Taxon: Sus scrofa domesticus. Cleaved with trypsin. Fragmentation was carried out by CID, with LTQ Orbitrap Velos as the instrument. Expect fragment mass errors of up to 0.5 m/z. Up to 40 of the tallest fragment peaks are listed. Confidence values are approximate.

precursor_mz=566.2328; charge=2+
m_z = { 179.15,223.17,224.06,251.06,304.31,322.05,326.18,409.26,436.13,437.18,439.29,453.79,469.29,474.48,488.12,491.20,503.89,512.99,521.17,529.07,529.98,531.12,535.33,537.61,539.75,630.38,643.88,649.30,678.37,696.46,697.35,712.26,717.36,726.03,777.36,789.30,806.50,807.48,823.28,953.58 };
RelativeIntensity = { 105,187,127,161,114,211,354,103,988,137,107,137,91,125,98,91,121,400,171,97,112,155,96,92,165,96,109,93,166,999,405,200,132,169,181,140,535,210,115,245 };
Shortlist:
- SYANPC(cam)IFC(cam), probability 99%
Calculated monoisotopic mass: 1130.4525 Da | Share of listed intensity explained: 59% | Cleavages seen: 6 of 8 | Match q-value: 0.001 | Neutral mass: 1130.451 Da | Specificity: one end was not made by the enzyme | Stretches of unproven order: S1-Y2, P5-C6
Labelled peaks: 179.15: y_1; 326.18: y_2; 439.29: y_3; 696.46: y_5; 251.06: b_2; 322.05: b_3; 436.13: b_4; 806.50: b_7; 953.58: b_8; 304.31: b_3-H2O; 789.30: b_7-NH3; 223.17: a_2; 437.18: b_4 M+1; 697.35: y_5 M+1; 807.48: b_7 M+1